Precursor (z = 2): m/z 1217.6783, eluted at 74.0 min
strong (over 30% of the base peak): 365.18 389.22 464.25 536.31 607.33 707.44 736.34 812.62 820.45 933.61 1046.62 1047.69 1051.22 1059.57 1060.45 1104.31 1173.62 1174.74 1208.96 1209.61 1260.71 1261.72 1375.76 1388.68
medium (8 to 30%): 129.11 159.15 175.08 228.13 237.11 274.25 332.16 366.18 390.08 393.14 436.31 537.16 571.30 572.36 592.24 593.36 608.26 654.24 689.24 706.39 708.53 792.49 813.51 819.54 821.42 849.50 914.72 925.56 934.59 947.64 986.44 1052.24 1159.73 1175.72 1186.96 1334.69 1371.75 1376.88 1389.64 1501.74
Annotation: {"129.11": "y1-H2O", "228.13": "b2", "332.16": "y3", "365.18": "b3", "366.18": "b3+i", "389.22": "y4", "436.31": "a4", "464.25": "b4", "536.31": "y5", "537.16": "y5+i", "592.24": "b5", "607.33": "y6", "608.26": "y6+i", "689.24": "b6-H2O", "707.44": "b6", "708.53": "b6+i", "736.34": "y7", "792.49": "a7", "820.45": "b7", "821.42": "b7+i", "849.50": "y8", "914.72": "b16²⁺", "933.61": "b8", "934.59": "b8+i", "1046.62": "b9", "1047.69": "b9+i", "1059.57": "y10", "1060.45": "y10+i", "1104.31": "y20²⁺", "1173.62": "y11", "1174.74": "b10", "1175.72": "b10+i", "1208.96": "precursor-H2O²⁺", "1209.61": "precursor-NH3²⁺", "1260.71": "y12", "1261.72": "b11", "1371.75": "y13-NH3", "1375.76": "b12", "1376.88": "b12+i", "1388.68": "y13", "1389.64": "y13+i", "1501.74": "y14"}
ID: VQHVKDIILQSNPLLEAFGNAK (99%)
Mods: none
Intensity explained: 77%
Cleavages seen: 17 of 21
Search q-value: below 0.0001
Neutral mass: 2433.342 Da
Residues whose order the peaks leave open: V1-Q2, P13-L14, N20-K22

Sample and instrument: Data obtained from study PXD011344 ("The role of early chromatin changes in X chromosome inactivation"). The sample was prepared from Mus musculus. Sample details: strain: TX1072 female embryonic stem cell line or derived clone; material: embryonic stem cell nuclear extract; extract: anti-FLAG immunoprecipitation, on-bead digest. Protein cleavage by trypsin. Instrument: Orbitrap Fusion, HCD. Fragment masses are of low resolution, good to about 0.5 m/z.